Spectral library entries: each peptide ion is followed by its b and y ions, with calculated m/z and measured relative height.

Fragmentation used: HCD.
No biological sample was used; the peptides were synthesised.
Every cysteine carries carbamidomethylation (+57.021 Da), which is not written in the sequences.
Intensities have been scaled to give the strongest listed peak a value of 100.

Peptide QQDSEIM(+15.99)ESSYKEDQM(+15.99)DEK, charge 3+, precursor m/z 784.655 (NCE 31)
147.113,26(y1) 257.124,13(b2)
276.155,100(y2) 372.151,6(b3)
391.182,15(y3) 519.724,12(y8(2+))
538.218,15(y4) 601.256,12(y9(2+))
644.772,16(y10(2+)) 666.276,38(y5)
688.288,43(y11(2+)) 752.809,26(y12(2+))
781.303,28(y6) 826.327,53(y13(2+))
910.346,50(y7) 1038.904,29(b17(2+))
1103.425,10(b18(2+)) 1201.504,20(y9)
1288.536,19(y10) 1375.568,18(y11)
1504.611,6(y12)

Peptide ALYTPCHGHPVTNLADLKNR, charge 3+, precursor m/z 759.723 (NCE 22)
175.119,18(y1) 185.128,14(b2)
348.192,14(b3) 449.239,22(b4)
620.854,33(y11(2+)) 667.819,17(b12(2+))
706.323,29(b6) 724.841,15(b13(2+))
781.383,11(b14(2+)) 816.901,10(b15(2+))
914.965,100(y16(2+)) 965.489,58(y17(2+))
995.004,12(b18(2+)) 1037.462,24(b9)
1044.580,12(y9) 1047.021,53(y18(2+))

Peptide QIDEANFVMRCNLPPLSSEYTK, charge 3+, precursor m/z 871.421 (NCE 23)
147.113,8(y1) 242.150,11(b2)
511.264,76(y9(2+)) 540.266,8(y4)
782.893,8(y13(2+)) 796.371,24(b13(2+))
844.898,6(b14(2+)) 848.413,14(y14(2+))
897.948,17(y15(2+)) 924.467,13(y8)
971.482,9(y16(2+)) 1021.520,100(y9)
1028.503,22(y17(2+)) 1064.022,11(y18(2+))
1128.543,11(y19(2+)) 1186.057,62(y20(2+))
1204.578,7(b10) 1591.736,6(b13)

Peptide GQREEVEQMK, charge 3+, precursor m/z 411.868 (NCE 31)
147.113,63(y1) 171.598,3(b3(2+))
186.087,14(b2) 278.153,63(y2)
300.640,9(b5(2+)) 342.188,20(b3)
406.212,22(y3) 471.231,24(b4)
524.758,28(y8(2+)) 535.254,89(y4)
600.274,100(b5) 634.323,35(y5)
699.342,12(b6) 828.385,7(b7)

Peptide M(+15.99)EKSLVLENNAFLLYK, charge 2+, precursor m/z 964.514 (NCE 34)
147.113,45(y1) 277.085,45(b2)
310.176,100(y2) 405.180,27(b3)
423.260,54(y3) 473.749,4(b8(2+))
492.212,32(b4) 530.771,12(b9(2+))
536.344,45(y4) 587.792,34(b10(2+))
605.296,34(b5) 623.311,84(b11(2+))
683.413,28(y5) 696.845,7(b12(2+))
704.365,35(b6) 754.450,17(y6)
817.449,23(b7) 826.475,10(y14(2+))
868.493,10(y7) 946.491,13(b8)
982.536,19(y8) 1060.534,6(b9)
1111.578,28(y9) 1174.577,6(b10)
1224.662,56(y10) 1245.614,12(b11)
1323.731,29(y11) 1392.683,4(b12)
1436.815,11(y12) 1505.767,4(b13)
1523.847,21(y13) 1651.942,4(y14)